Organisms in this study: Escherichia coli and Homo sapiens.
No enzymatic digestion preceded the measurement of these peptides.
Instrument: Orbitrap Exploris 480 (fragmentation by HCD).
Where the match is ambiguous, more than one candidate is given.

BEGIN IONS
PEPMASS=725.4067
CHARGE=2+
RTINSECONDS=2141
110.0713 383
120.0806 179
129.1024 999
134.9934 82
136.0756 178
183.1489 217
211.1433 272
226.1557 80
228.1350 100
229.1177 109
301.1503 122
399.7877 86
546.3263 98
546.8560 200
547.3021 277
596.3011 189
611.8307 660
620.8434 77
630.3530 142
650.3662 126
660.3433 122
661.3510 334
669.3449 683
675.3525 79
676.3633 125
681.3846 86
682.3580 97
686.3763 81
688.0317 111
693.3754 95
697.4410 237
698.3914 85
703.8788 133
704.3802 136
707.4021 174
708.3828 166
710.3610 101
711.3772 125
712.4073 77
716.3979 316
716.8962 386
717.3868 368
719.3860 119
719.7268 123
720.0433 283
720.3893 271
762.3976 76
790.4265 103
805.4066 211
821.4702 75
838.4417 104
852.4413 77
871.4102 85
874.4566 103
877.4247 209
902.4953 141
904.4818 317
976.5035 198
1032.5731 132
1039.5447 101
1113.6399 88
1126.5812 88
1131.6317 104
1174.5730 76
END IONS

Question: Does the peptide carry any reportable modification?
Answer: No, nothing to report.

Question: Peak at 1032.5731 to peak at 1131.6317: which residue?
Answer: That is a gap of 99.0586, so it matches valine (V) (residue mass 99.0684).

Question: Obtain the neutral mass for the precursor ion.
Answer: M = (m/z − 1.00728) × 2 = 1448.799 Da.

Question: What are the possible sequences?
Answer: PLLSHQEVKVQTA
Probability: 0.99
Runners-up: none found

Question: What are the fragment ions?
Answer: y11-NH3²⁺ at 611.8307, precursor-NH3²⁺ at 716.8962, imm(H) at 110.0713, b8 at 904.4818, precursor-H2O²⁺ at 716.3979, b2 at 211.1433, a2 at 183.1489, b7 at 805.4066, b11²⁺ at 630.3530, y8 at 902.4953, b9 at 1032.5731, b6 at 676.3633, y3-H2O at 301.1503, b10 at 1131.6317, y9 at 1039.5447, y5 at 546.3263, b10-H2O at 1113.6399, y10 at 1126.5812

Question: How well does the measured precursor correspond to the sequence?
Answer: Against the calculated m/z of 725.4066, the error is +0.1 ppm.

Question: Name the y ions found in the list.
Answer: y5, y8, y9 and y10.

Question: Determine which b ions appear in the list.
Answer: b2, b6, b7, b8, b9, b10 and b11.

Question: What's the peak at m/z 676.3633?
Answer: What appears at m/z 676.3633 is b6, namely the first 6 residues (PLLSHQ), charge 1+.